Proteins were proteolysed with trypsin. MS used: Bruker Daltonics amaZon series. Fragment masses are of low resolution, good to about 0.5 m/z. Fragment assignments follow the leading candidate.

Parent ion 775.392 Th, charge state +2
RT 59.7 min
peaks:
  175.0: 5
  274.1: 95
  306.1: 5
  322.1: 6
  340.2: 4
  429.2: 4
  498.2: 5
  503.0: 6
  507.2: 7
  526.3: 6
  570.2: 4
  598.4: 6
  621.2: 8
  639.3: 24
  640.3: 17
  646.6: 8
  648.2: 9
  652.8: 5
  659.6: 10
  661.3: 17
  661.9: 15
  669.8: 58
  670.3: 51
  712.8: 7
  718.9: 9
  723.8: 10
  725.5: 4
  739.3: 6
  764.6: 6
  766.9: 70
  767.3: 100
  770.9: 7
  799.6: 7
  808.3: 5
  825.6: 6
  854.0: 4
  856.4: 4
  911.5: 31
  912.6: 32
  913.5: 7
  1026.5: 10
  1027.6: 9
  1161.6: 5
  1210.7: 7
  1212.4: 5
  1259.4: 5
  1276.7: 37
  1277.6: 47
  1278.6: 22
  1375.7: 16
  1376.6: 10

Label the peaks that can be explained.
y1 (175.0), y2 (274.1), y4 (526.3), y6 (725.5), y7 (911.5), y8 (1026.5), y9^2 (570.2), y10 (1210.7), y11^2 (669.8), b3 (340.2), b6 (639.3), b7 (825.6), b10 (1161.6), b11 (1276.7), b12 (1375.7), b3-H2O (322.1), b5-NH3 (507.2), b6-H2O (621.2), b7-NH3 (808.3), b11-NH3 (1259.4), y11-H2O^2 or y11-NH3^2 (661.3), parent-NH3^2 (767.3), b12+i (1376.6)

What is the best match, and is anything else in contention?
NPQAIDWQAHDVR - 99%

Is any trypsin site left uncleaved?
Missed sites: 0.

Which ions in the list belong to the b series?
b3, b6, b7, b10, b11 and b12.